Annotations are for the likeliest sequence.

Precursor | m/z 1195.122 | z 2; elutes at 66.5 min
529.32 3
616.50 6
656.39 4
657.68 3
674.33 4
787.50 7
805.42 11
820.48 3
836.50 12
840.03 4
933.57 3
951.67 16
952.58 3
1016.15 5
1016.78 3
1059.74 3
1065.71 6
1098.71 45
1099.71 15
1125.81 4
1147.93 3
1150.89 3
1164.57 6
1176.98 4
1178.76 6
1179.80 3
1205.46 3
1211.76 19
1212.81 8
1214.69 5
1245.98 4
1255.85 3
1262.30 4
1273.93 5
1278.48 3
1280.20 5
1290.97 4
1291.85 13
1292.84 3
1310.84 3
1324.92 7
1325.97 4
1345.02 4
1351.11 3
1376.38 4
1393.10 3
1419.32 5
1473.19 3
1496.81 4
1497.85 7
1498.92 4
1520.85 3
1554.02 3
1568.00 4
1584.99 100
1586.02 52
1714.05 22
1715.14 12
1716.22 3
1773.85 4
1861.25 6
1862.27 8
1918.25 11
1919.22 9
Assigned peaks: 1584.99 is y14, 1586.02 is y14 iso1, 1098.71 is y10, 1714.05 is y15, 1211.76 is y11, 951.67 is y9, 1099.71 is y10 iso1, 1291.85 is b12, 1715.14 is y15 iso1, 836.50 is y8, 1918.25 is y17, 805.42 is b8, 1919.22 is y17 iso1, 1212.81 is y11 iso1, 787.50 is b8-H2O, 1324.92 is y12, 1178.76 is b11, 1065.71 is b10, 616.50 is y6, 1273.93 is b12-H2O, 1016.15 is y18^2, 1568.00 is y14-NH3, 1325.97 is y12 iso1, 1554.02 is b14, 1179.80 is b11 iso1, 1059.74 is y19^2, 952.58 is y9 iso1, 1292.84 is b12 iso1, 933.57 is y9-H2O
Candidates:
1. SALSLGFEPYLIFDGYSGIIAR: very high
Mods: none
Elemental formula: C113H169N25O32
Explained intensity: 75%
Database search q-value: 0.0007
Protein match: ATP-dependent 6-phosphofructokinase (pfkA, Q4AAM2)
Location: 27-48
Organism: Mesomycoplasma hyopneumoniae
Order not shown by the fragments: S1-L3, G6-F7, P9-Y10, G15-Y16, S17-R22

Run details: The study covers Mesomycoplasma hyopneumoniae J and Mesomycoplasma hyopneumoniae 7448. Sample conditions: strain: 7448; treatment: control (no stress). The protease here was trypsin. How were the spectra acquired? On LTQ Orbitrap Elite, using CID. Fragments were measured at unit resolution, so match them within 0.5 m/z.